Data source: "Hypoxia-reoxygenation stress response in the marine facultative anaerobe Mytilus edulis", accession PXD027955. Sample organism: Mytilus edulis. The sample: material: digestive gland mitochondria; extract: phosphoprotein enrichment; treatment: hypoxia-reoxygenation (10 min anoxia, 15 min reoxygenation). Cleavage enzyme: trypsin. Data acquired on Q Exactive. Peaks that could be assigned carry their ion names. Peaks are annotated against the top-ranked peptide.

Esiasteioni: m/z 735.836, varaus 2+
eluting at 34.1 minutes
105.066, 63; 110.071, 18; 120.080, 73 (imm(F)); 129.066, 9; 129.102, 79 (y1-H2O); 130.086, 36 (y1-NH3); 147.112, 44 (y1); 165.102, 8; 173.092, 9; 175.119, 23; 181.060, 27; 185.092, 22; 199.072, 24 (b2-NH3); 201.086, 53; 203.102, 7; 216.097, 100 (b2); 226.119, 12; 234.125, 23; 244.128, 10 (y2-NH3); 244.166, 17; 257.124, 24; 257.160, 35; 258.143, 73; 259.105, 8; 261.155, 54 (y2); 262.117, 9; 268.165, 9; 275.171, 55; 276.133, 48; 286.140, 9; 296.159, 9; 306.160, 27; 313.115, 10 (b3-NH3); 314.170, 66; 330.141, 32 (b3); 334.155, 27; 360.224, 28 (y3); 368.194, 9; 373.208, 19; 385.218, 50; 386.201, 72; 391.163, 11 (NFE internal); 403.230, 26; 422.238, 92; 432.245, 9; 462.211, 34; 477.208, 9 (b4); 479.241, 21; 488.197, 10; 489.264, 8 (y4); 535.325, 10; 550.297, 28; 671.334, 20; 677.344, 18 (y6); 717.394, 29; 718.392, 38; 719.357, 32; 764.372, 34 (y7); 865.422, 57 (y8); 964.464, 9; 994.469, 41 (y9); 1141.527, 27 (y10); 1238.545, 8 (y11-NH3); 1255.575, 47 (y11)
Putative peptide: SQNFETSSTEVNK (confident, 99%)
Modifications: none | Chemical formula: C60H95N17O26 | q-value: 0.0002